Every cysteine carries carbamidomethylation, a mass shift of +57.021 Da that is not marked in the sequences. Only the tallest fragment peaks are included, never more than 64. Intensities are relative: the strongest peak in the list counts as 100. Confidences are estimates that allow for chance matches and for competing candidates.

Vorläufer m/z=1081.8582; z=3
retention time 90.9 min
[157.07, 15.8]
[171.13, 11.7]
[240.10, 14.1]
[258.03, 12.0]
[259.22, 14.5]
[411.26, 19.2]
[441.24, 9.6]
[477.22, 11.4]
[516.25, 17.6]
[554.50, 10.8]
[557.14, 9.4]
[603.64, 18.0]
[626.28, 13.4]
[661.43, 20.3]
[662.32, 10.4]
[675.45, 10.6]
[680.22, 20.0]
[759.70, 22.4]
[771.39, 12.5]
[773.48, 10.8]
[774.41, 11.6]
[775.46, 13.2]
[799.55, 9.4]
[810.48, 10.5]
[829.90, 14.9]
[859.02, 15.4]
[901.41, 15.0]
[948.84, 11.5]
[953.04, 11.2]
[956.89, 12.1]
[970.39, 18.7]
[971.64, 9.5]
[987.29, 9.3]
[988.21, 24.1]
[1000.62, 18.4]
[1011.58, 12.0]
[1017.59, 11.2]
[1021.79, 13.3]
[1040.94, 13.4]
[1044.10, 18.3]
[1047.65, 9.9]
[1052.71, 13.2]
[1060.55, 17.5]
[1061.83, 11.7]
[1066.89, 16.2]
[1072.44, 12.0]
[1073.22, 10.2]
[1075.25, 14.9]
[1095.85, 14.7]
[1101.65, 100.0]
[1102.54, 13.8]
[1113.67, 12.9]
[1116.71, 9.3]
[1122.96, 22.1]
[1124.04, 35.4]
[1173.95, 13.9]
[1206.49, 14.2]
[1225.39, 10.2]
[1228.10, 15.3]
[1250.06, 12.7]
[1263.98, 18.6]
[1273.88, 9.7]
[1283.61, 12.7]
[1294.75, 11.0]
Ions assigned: -
Putative peptide: unidentified
Measured neutral mass: 3242.553 Da

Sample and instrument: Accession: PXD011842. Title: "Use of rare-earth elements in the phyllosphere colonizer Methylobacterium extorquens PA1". The origin of the sample is Methylorubrum extorquens PA1. Sample conditions: strain: PA1; material: bacterial cells. enzyme=trypsin. Measured on Orbitrap Fusion (HCD). Fragment masses are of low resolution, good to about 0.5 m/z.